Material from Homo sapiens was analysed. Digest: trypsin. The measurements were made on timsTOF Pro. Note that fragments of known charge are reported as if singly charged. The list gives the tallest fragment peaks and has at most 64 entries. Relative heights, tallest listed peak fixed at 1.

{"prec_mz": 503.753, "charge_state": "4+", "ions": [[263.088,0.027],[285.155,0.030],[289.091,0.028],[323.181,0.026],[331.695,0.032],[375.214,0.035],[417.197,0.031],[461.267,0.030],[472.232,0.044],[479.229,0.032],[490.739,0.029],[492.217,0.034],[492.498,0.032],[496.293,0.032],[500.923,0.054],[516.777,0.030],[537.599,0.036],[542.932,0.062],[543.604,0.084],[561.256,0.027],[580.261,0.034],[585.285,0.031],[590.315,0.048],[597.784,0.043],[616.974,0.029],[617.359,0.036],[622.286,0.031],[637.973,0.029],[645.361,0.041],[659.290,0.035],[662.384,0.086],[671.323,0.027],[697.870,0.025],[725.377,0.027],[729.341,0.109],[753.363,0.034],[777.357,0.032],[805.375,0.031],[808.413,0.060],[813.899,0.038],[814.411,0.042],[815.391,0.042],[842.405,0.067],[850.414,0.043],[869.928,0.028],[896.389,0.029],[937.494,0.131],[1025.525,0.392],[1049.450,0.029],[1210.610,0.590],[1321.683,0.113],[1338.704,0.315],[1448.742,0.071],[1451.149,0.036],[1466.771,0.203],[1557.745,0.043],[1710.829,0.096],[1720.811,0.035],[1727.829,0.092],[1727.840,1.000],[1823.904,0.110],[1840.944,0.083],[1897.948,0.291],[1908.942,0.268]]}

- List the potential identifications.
  1. NGITC[Carbamidomethyl]QKWSSTSPHRPR: high

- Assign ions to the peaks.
  y5: 662.384
y5^2: 331.695
y6^2: 375.214
y8: 937.494
y10: 1210.610
y11: 1338.704
y12: 1466.771
y13^2: 813.899
y13^3: 542.932
y14: 1727.840
y15: 1840.944
y16: 1897.948
b3: 285.155
y5-NH3: 645.361
y5-NH3^2: 323.181
y11-NH3: 1321.683
y12-H2O: 1448.742
y12-NH3^2: 725.377
y13-NH3^2: 805.375
y14-NH3: 1710.829
y15-NH3: 1823.904

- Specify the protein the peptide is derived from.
  Plasminogen (PLG, P00747), residues 120 to 136.

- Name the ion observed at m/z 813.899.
  m/z 813.899 represents y13^2, namely the last 13 residues (CQKWSSTSPHRPR), charge 2+.

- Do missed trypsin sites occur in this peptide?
  After K7; 1 in total.